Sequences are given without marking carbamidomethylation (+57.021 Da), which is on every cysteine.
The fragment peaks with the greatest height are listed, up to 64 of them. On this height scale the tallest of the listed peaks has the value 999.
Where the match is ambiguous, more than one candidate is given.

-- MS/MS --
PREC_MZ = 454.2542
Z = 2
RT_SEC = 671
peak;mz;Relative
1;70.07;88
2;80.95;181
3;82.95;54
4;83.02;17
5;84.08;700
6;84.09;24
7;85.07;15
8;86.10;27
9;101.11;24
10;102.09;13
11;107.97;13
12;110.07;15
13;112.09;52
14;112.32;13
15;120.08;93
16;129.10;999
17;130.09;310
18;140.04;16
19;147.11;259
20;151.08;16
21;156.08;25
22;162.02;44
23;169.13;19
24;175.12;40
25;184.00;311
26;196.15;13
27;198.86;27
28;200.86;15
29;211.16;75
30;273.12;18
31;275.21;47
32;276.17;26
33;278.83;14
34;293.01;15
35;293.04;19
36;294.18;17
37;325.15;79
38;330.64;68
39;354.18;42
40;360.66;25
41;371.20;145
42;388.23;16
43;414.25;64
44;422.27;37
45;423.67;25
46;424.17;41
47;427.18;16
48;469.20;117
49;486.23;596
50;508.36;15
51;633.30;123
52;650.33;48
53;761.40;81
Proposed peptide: RVDDFKK
Conf.: high, 95%
Could also be: none close
Modifications: none
Elemental formula: C40H66N12O12
Calculated monoisotopic mass: 906.4923 Da
Precursor mass error: +1.7 ppm
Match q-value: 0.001
Protein: Caveolae-associated protein 1 (CAVIN1, Q6NZI2)
Order not fixed by the main ion series: R1-D3
Ion assignments:
mz,ion
84.08,immonium K-NH3
101.11,immonium K
112.09,immonium R-NH3
120.08,immonium F
129.10,y1-H2O+
130.09,y1-NH3+
147.11,y1+
275.21,y2+
354.18,b3-NH3+
371.20,b3+
422.27,y3+
469.20,b4-NH3+
486.23,b4+
633.30,b5+
761.40,b6+

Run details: The sample material stems from Homo sapiens. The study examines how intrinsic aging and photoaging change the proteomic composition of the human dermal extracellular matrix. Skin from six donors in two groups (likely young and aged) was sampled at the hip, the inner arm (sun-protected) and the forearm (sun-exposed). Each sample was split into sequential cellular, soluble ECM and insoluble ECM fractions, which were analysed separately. Protein cleavage by trypsin. Instrument used: LTQ Orbitrap Velos.